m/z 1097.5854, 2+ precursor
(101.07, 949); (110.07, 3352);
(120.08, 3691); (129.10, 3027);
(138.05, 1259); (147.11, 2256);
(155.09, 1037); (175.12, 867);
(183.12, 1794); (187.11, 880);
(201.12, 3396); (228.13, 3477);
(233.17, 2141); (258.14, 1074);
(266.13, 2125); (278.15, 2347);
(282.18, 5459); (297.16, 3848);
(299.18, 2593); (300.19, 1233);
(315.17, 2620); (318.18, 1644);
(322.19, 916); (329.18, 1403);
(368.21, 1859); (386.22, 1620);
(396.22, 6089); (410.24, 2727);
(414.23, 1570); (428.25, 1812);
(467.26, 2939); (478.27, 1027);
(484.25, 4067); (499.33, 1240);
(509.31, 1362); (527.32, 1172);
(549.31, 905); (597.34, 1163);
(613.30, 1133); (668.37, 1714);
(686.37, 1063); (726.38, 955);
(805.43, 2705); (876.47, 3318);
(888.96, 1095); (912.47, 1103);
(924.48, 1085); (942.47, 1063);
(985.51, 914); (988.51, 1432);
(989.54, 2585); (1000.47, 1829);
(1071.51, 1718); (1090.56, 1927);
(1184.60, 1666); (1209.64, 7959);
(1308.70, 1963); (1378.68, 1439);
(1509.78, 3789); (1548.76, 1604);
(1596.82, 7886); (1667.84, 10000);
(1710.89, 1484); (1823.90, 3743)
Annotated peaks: 484.25 y4 | 597.34 y5 | 668.37 y6 | 805.43 y7 | 876.47 y8 | 989.54 y9 | 1209.64 y11 | 1308.70 y12 | 1509.78 y14 | 1596.82 y15 | 1667.84 y16 | 1823.90 y18 | 912.47 y18^2 | 201.12 b2 | 300.19 b3 | 428.25 b5 | 527.32 b6 | 985.51 b11 | 1710.89 b18 | 924.48 b19^2 | 988.51 b20^2 | 329.18 y3-18 | 410.24 b5-18 | 509.31 b6-18 | 187.11 int(SV) | 228.13 int(QV) | 258.14 int(SVA) | 266.13 int(HQ) | 315.17 int(SVAG) | 322.19 int(LAH) | 478.27 int(IHQV) | 101.07 immonium Q | 110.07 immonium H
Call: ISVAGVASSNVGYLAHAIHQVT
Estimated probability: 99%
Other possibilities: n/a
PTMs: none | Monoisotopic mass: 2193.1542 Da | Precursor error: +0.9 ppm | Matched intensity: 58% | Cleavages seen: 17 of 21 | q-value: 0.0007 | Protein: Aspartate aminotransferase, mitochondrial (GOT2, P00508) | Location: 401-422 | Species: Gallus gallus | Measured neutral mass: 2193.156 Da | Cleavage: one end was not made by the enzyme | Residues the ladder does not order: I1-S2, S9-N10, G12-Y13, V21-T22

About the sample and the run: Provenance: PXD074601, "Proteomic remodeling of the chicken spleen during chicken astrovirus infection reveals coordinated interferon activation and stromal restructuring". The sample was prepared from Gallus gallus. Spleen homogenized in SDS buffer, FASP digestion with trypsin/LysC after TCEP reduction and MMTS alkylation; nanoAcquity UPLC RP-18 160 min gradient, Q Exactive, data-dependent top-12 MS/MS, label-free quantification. Experimental condition: strain: specific-pathogen-free White Leghorn; material: spleen; time: 4 days post-infection. The enzyme used for digestion was trypsin. Data acquired on Q Exactive.